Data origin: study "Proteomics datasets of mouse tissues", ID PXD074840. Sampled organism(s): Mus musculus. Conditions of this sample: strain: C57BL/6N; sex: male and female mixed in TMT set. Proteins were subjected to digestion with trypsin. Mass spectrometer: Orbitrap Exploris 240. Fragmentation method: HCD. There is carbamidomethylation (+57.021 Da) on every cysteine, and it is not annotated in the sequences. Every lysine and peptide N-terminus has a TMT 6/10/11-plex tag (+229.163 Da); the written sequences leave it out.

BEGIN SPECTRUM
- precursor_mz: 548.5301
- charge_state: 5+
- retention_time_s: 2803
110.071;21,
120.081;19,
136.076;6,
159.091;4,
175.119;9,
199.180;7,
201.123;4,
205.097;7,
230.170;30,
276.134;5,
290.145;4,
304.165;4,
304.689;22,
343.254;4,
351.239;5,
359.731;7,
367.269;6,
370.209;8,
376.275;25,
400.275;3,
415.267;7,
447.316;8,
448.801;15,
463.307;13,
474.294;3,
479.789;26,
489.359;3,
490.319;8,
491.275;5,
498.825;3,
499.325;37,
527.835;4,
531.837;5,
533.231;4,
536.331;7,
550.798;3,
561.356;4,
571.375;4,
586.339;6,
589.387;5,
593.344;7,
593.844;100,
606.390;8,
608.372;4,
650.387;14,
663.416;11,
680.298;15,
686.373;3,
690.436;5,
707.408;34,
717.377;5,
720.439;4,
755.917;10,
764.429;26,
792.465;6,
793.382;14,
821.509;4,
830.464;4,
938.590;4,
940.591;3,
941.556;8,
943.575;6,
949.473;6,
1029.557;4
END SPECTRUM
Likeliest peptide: NKQELDINNITTYKK (99%)
Mods: only the fixed ones
Molecular formula: C111[13C]16H212N26[15N]4O35
Matched intensity: 56%
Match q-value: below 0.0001
Protein: Calbindin (Calb1, P12658)
Protein positions: 222-236
Organism: Mus musculus
Order not fixed by the main ion series: N1-K2, I10-T11
Annotated peaks: 376.275 is y(1), 367.269 is y(2)^2, 448.801 is y(3)^2, 499.325 is y(4)^2, 606.390 is y(6)^2, 663.416 is y(7)^2, 720.439 is y(8)^2, 351.239 is b(2)^2, 415.267 is b(3)^2, 479.789 is b(4)^2, 536.331 is b(5)^2, 593.844 is b(6)^2, 650.387 is b(7)^2, 707.408 is b(8)^2, 764.429 is b(9)^2, 490.319 is y(4)-18^2, 755.917 is b(9)-17^2, 136.076 is imm Y, 230.170 is whole tag